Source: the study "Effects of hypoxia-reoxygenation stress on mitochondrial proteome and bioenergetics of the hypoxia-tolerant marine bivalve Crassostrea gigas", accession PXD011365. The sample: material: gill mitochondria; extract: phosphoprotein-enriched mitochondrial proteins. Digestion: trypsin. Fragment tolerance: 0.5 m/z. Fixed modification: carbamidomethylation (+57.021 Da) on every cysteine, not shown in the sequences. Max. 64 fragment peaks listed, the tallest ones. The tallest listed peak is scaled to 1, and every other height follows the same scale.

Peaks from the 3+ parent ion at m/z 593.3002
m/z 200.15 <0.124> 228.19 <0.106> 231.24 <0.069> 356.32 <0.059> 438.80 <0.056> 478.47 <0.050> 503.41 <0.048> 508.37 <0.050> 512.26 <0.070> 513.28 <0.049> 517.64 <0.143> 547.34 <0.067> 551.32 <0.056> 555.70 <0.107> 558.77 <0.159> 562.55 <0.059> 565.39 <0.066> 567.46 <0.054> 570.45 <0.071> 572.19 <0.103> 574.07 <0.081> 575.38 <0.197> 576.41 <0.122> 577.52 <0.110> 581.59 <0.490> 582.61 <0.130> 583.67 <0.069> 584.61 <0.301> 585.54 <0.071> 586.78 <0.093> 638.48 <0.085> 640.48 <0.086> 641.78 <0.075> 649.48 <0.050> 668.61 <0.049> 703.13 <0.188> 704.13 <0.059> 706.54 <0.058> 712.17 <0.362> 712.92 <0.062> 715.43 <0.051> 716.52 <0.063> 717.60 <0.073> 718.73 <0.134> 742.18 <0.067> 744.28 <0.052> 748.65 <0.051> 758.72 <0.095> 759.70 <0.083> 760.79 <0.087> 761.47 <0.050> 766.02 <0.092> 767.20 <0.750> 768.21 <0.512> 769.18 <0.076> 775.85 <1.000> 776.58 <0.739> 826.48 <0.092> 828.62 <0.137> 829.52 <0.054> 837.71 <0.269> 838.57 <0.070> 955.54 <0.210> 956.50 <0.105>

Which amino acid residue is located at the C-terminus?
Arginine, R.

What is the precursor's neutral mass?
1776.879 Da, where the mass equals 3 times (m/z − 1.00728).

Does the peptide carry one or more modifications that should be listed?
No modifications to list.

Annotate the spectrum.
y10++ at 574.07, y11++ at 638.48, y12++ at 712.17, y13++ at 775.85, b2 at 228.19, b3 at 356.32, b4 at 503.41, b11++ at 641.78, b12++ at 715.43, b13++ at 758.72, a2 at 200.15, y9++ or y13+++ at 517.64, b9++ or y14+++ at 555.70

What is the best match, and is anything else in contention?
NIQFELDHLATFSSR (prob. 98%)

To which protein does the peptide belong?
SH3 domain-containing protein (A0A8W8NMK0), residues 62 to 76; number of other genes with the same peptide: 2.

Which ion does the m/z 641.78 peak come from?
Peak m/z 641.78 -> b11++: the first 11 residues (NIQFELDHLAT), charge 2+.